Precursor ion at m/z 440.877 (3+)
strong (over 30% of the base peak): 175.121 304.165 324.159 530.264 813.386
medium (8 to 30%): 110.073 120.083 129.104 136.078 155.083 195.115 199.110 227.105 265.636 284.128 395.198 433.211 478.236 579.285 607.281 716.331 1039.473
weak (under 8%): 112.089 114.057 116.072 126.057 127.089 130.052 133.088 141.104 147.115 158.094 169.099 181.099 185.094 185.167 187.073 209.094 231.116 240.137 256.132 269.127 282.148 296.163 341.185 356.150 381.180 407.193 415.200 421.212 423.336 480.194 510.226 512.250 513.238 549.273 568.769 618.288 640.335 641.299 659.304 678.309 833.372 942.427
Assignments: 175.121 [y1] | 304.165 [y2] | 433.211 [y3] | 530.264 [y4] | 265.636 [y4^2] | 659.304 [y5] | 716.331 [y6] | 813.386 [y7] | 407.193 [y7^2] | 942.427 [y8] | 1039.473 [y9] | 568.769 [y10^2] | 114.057 [b1] | 185.094 [b2] | 282.148 [b3] | 158.094 [y1-NH3] | 415.200 [y3-H2O] | 512.250 [y4-H2O] | 513.238 [y4-NH3] | 641.299 [y5-H2O] | 127.089 [int. PG-CO] | 141.104 [int. AP-CO] | 155.083 [int. PG] | 169.099 [int. AP] | 187.073 [int. GE] | 195.115 [int. PP] | 199.110 [int. PE-CO] | 209.094 [int. PE-H2O] | 227.105 [int. PE] | 284.128 [int. EPG] | 324.159 [int. PPE] | 356.150 [int. EPE] | 381.180 [int. PEPG] | 395.198 [int. APPE] | 421.212 [int. PPEP] | 478.236 [int. PPEPG] | 510.226 [int. PEPGE] | 607.281 [int. PPEPGE] | 112.089 [Imm-R-NH3]
Candidate peptides:
#1 [+42.0106]-AAPPEPGEPEER, probability 0.99
Elemental formula: C56H85N15O22 | Monoisotopic mass: 1319.5994 Da | Share of listed intensity explained: 83% | Source protein: Cytochrome c oxidase assembly protein COX20, mitochondrial (COX20, Q5RI15) | Taxon: Homo sapiens | Observed mass: 1319.609 Da | Stretches of unproven order: none

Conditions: organism=Homo sapiens. Protease: trypsin. The fragmentation method was HCD.